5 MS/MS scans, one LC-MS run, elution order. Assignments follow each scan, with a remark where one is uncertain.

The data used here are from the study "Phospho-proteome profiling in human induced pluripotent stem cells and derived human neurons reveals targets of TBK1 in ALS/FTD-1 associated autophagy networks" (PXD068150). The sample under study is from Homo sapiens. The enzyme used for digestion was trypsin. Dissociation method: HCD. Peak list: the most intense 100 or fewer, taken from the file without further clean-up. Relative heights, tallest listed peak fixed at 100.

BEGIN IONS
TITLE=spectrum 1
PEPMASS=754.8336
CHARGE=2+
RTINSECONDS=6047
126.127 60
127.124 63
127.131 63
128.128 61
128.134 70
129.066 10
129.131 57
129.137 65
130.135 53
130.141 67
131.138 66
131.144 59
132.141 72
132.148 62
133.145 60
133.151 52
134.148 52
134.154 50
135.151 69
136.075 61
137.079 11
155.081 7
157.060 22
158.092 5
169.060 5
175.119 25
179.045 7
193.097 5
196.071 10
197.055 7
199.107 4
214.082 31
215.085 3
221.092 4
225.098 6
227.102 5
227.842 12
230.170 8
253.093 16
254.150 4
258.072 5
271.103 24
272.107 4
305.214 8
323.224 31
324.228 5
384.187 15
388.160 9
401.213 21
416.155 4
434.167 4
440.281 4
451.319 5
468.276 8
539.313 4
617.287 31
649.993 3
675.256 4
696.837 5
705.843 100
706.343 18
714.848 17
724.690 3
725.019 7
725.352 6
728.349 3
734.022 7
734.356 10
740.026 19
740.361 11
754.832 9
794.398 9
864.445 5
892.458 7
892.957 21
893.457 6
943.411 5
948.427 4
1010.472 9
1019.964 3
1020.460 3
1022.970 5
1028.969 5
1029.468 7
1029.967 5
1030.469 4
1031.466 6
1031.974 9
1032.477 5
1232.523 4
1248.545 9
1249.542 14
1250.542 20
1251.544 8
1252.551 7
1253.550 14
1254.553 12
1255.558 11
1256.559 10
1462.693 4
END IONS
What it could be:
* [TMTpro]-YAAS[Phospho]DSEPER	99%
Modified residues: a TMTpro tag on the N-terminus and phosphorylation on S4; Protein: Caskin-1 (CASKIN1, Q8WXD9); Residues: 886-895; Protein's organism: Homo sapiens; Precursor neutral mass: 1507.653 Da; Order not shown by the fragments: A3-D5, S6-E7, P8-E9
Matched peaks: 175.12 is y1, 401.21 is y3, 617.29 is y5, 468.28 is b1, 539.31 is b2, 158.09 is y1-NH3, 384.19 is y3-NH3, 943.41 is y9-H3PO4, 794.40 is b5-H3PO4, 1010.47 is b7-H3PO4, 440.28 is a1, 705.84 is p-H3PO4++, 754.83 is p++, 136.08 is imm(Y), 305.21 is cleaved tag, 126.13 is reporter, 127.12 is reporter, 127.13 is reporter, 128.13 is reporter, 128.13 is reporter, 129.13 is reporter, 129.14 is reporter, 130.14 is reporter, 130.14 is reporter, 131.14 is reporter, 131.14 is reporter, 132.14 is reporter, 132.15 is reporter, 133.15 is reporter, 133.15 is reporter, 134.15 is reporter, 134.15 is reporter, 135.15 is reporter, 137.08 is imm(Y) isotope, 706.34 is p-H3PO4++ isotope

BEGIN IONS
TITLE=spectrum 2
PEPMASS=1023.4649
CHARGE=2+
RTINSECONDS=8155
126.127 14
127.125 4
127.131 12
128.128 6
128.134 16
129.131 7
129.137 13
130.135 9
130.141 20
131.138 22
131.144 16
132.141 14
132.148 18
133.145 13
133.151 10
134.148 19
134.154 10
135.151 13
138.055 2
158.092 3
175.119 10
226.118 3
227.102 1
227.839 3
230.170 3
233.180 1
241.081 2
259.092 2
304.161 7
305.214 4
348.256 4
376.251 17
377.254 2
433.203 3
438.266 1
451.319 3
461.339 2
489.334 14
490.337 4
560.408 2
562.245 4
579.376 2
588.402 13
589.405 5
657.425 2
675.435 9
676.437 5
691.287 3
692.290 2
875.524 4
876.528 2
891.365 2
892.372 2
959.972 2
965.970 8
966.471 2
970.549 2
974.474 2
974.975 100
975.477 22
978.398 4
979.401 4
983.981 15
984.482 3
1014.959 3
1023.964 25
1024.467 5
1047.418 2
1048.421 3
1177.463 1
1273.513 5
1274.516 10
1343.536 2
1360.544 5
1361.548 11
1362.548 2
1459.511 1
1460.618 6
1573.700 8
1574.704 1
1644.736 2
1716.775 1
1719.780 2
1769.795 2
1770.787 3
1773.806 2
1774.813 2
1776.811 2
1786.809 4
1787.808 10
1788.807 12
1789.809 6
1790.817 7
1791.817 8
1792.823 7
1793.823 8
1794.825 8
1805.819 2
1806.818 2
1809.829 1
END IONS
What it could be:
* [TMTpro]-ALVSPES[Phospho]SAEEEEER	98%
Modified residues: a TMTpro tag on the N-terminus and phosphorylation on S7; Protein: FYVE, RhoGEF and PH domain-containing protein 5 (FGD5, Q6ZNL6); Residues: 88-102; Protein's organism: Homo sapiens; Precursor neutral mass: 2044.915 Da; Order not shown by the fragments: P5-S7, A9-E10
Matched peaks: 175.12 is y1, 304.16 is y2, 433.20 is y3, 562.25 is y4, 691.29 is y5, 891.37 is y7, 978.40 is y8, 376.25 is b1, 489.33 is b2, 588.40 is b3, 675.44 is b4, 158.09 is y1-NH3, 1047.42 is y9-H3PO4, 1273.51 is y11-H3PO4, 1360.54 is y12-H3PO4, 657.43 is b4-H2O, 970.55 is b7-H3PO4, 348.26 is a1, 461.34 is a2, 560.41 is a3, 974.47 is p-H3PO4++, 305.21 is cleaved tag, 126.13 is reporter, 127.13 is reporter, 127.13 is reporter, 128.13 is reporter, 128.13 is reporter, 129.13 is reporter, 129.14 is reporter, 130.14 is reporter, 130.14 is reporter, 131.14 is reporter, 131.14 is reporter, 132.14 is reporter, 132.15 is reporter, 133.15 is reporter, 133.15 is reporter, 134.15 is reporter, 134.15 is reporter, 135.15 is reporter, 377.25 is b1 isotope, 490.34 is b2 isotope, 589.41 is b3 isotope, 676.44 is b4 isotope, 692.29 is y5 isotope, 892.37 is y7 isotope, 979.40 is y8 isotope

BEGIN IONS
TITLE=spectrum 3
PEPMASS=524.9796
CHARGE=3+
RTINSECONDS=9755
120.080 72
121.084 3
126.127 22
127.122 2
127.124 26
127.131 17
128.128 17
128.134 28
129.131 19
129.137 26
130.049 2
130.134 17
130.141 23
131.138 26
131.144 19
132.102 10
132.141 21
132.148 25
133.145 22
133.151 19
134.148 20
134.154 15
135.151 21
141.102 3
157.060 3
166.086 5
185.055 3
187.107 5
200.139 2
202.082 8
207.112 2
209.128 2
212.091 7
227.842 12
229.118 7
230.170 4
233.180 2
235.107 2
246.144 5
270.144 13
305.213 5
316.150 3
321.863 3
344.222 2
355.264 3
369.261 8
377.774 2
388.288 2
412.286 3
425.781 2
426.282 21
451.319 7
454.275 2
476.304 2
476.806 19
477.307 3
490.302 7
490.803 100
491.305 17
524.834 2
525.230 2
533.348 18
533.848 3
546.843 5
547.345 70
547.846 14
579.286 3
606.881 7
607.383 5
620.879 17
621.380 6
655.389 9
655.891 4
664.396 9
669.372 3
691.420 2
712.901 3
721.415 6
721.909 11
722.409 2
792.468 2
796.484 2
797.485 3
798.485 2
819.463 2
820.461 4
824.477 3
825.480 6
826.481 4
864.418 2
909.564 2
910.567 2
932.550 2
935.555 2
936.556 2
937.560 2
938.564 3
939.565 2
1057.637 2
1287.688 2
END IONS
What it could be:
* [TMTpro]-K[TMTpro]NELFSNL	99%
Modified residues: a TMTpro tag on the N-terminus and a TMTpro tag on K1; Protein: Na(+)/H(+) exchange regulatory cofactor NHE-RF1 (NHERF1, O14745); Residues: 351-358; Protein's organism: Homo sapiens; Precursor neutral mass: 1571.917 Da; Order not shown by the fragments: none
Matched peaks: 246.14 is y2, 369.26 is b1++, 426.28 is b2++, 490.80 is b3++, 547.35 is b4++, 620.88 is b5++, 664.40 is b6++, 721.42 is b7++, 229.12 is y2-NH3, 316.15 is y3-NH3, 655.39 is b6-H2O++, 712.90 is b7-NH3++, 202.08 is int(SN), 207.11 is int(FS-CO), 235.11 is int(FS), 120.08 is imm(F), 305.21 is cleaved tag, 126.13 is reporter, 127.12 is reporter, 127.12 is reporter, 127.13 is reporter, 128.13 is reporter, 128.13 is reporter, 129.13 is reporter, 129.14 is reporter, 130.13 is reporter, 130.14 is reporter, 131.14 is reporter, 131.14 is reporter, 132.14 is reporter, 132.15 is reporter, 133.15 is reporter, 133.15 is reporter, 134.15 is reporter, 134.15 is reporter, 135.15 is reporter, 121.08 is imm(F) isotope, 491.31 is b3++ isotope, 547.85 is b4++ isotope, 621.38 is b5++ isotope, 655.89 is b6-H2O++ isotope

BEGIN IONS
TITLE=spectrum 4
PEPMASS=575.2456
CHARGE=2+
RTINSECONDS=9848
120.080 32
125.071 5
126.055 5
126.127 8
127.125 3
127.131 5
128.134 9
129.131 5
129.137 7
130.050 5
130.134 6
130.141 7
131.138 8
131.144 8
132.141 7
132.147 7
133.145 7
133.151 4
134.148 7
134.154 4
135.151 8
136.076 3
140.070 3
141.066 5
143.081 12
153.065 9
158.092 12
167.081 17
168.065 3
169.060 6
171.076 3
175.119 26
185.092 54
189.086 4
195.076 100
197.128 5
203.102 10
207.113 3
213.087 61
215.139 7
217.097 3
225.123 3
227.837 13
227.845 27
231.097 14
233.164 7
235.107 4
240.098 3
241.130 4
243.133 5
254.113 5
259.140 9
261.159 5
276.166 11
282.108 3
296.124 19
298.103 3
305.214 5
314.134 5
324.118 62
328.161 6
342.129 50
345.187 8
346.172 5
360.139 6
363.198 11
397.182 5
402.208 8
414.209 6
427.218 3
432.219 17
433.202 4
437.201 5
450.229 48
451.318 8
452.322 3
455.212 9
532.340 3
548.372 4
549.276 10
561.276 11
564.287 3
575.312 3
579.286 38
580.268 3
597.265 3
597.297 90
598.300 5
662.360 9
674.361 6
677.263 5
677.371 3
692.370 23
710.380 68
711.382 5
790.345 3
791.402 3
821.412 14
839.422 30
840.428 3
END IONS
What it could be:
* [Acetyl]-ST[Phospho]ELFSSTR	70%
* [Acetyl]-S[Phospho]TELFSSTR	30%
Too few site-determining ions to place the modification firmly.
Protein: M-phase inducer phosphatase 3 (CDC25C, P30307); Residues: 2-10; Protein's organism: Homo sapiens; Precursor neutral mass: 1148.477 Da
Matched peaks for the first candidate: 175.12 is y1, 276.17 is y2, 363.20 is y3, 450.23 is y4, 597.30 is y5, 710.38 is y6, 839.42 is y7, 158.09 is y1-NH3, 259.14 is y2-NH3, 345.19 is y3-H2O, 346.17 is y3-NH3, 432.22 is y4-H2O, 433.20 is y4-NH3, 579.29 is y5-H2O, 580.27 is y5-NH3, 692.37 is y6-H2O, 821.41 is y7-H2O, 213.09 is b2-H3PO4, 342.13 is b3-H3PO4, 455.21 is b4-H3PO4, 171.08 is int(ST-H2O), 189.09 is int(ST), 207.11 is int(FS-CO), 215.14 is int(EL-CO), 217.10 is int(FS-H2O), 225.12 is int(EL-H2O), 233.16 is int(LF-CO), 235.11 is int(FS), 243.13 is int(EL), 261.16 is int(LF), 120.08 is imm(F), 126.13 is reporter, 127.13 is reporter, 127.13 is reporter, 128.13 is reporter, 129.13 is reporter, 129.14 is reporter, 130.13 is reporter, 130.14 is reporter, 131.14 is reporter, 131.14 is reporter, 132.14 is reporter, 132.15 is reporter, 133.15 is reporter, 133.15 is reporter, 134.15 is reporter, 134.15 is reporter, 135.15 is reporter, 598.30 is y5 isotope, 711.38 is y6 isotope, 840.43 is y7 isotope

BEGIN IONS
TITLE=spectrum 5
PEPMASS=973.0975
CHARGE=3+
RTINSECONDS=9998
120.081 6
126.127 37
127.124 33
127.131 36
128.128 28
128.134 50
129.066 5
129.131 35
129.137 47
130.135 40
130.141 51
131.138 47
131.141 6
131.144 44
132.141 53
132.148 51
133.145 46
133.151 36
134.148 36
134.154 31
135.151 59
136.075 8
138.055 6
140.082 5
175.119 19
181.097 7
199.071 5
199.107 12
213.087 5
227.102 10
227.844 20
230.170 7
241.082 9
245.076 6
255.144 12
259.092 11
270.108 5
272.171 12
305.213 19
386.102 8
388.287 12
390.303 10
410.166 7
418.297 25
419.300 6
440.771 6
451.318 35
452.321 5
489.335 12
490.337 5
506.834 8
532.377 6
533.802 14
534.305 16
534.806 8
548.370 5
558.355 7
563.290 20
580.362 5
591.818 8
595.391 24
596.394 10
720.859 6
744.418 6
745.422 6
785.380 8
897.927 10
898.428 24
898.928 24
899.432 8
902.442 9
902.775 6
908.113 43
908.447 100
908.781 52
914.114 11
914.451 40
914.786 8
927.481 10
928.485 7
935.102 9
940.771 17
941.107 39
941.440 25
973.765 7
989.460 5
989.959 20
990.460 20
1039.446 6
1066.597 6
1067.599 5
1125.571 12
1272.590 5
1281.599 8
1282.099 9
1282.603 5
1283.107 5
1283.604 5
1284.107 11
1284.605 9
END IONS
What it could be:
* [TMTpro]-LAS[Phospho]ADGGS[Phospho]PEEEEDGEREPLLPR	99%
Modified residues: a TMTpro tag on the N-terminus, phosphorylation on S3 and phosphorylation on S8; Protein: Phosphatidylinositol 4-kinase type 2-beta (PI4K2B, Q8TCG2); Residues: 10-32; Protein's organism: Homo sapiens; Precursor neutral mass: 2916.271 Da; Order not shown by the fragments: S3-S8, P9-D14, G15-E16, R17-E18, P19-L21
Matched peaks: 175.12 is y1, 272.17 is y2, 595.39 is y5, 440.77 is y7++, 1066.60 is y9, 533.80 is y9++, 897.93 is y15++, 418.30 is b1, 489.34 is b2, 255.14 is y2-NH3, 989.46 is y18-H3PO4++, 558.36 is b3-H3PO4, 744.42 is b5-H3PO4, 390.30 is a1, 305.21 is cleaved tag, 126.13 is reporter, 127.12 is reporter, 127.13 is reporter, 128.13 is reporter, 128.13 is reporter, 129.13 is reporter, 129.14 is reporter, 130.14 is reporter, 130.14 is reporter, 131.14 is reporter, 131.14 is reporter, 131.14 is reporter, 132.14 is reporter, 132.15 is reporter, 133.15 is reporter, 133.15 is reporter, 134.15 is reporter, 134.15 is reporter, 135.15 is reporter, 419.30 is b1 isotope, 490.34 is b2 isotope, 534.31 is y9++ isotope, 534.81 is y9++ 2nd isotope, 596.39 is y5 isotope, 745.42 is b5-H3PO4 isotope, 1067.60 is y9 isotope